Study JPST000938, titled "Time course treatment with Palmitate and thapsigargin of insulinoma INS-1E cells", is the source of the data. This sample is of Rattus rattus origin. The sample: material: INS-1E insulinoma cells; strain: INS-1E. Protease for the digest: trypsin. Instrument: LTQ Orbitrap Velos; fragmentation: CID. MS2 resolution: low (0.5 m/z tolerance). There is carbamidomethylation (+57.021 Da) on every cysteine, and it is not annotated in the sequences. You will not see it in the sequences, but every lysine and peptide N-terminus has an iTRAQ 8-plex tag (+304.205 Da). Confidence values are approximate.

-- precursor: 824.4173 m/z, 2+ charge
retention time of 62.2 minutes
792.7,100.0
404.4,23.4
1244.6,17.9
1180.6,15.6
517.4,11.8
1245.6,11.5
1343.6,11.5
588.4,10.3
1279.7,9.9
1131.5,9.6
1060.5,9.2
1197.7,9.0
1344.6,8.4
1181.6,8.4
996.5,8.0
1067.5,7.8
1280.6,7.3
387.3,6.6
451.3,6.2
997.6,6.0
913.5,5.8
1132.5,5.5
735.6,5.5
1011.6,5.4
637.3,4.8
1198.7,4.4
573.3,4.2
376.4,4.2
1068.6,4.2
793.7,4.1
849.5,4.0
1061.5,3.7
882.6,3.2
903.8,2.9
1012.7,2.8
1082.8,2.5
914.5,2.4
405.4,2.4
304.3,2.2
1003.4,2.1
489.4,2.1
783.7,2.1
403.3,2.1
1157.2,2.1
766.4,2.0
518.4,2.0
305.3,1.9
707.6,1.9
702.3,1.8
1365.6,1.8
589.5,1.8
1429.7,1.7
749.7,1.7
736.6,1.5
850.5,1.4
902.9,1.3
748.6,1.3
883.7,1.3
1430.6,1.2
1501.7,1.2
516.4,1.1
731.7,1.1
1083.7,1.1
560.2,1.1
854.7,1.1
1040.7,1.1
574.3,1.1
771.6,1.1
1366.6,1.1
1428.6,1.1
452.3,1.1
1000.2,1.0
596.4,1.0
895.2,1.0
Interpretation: VLAFFEADM[Oxidation]ER
Match probability: 99%
Modified residues: oxidation on M9
Elemental formula: C67[13C]7H114N17[15N]O22S
Monoisotopic mass: 1646.8281 Da
Intensity explained: 42%
Bond coverage: 9 of 10
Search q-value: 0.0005
Source protein: KIF-binding protein (Kifbp, Q4G074)
Neutral mass: 1646.820 Da
Stretches of unproven order: E10-R11
Matched peaks:
  304.3 y2
  376.4 a1
  404.4 b1
  405.4 b1+i
  451.3 y3
  452.3 y3+i
  489.4 a2
  517.4 b2
  518.4 b2+i
  588.4 b3
  589.5 b3+i
  637.3 y5
  735.6 b4
  736.6 b4+i
  766.4 y6
  882.6 b5
  883.7 b5+i
  913.5 y7
  914.5 y7+i
  1011.6 b6
  1012.7 b6+i
  1060.5 y8
  1061.5 y8+i
  1082.8 b7
  1083.7 b7+i
  1131.5 y9
  1132.5 y9+i
  1197.7 b8
  1198.7 b8+i
  1244.6 y10
  1245.6 y10+i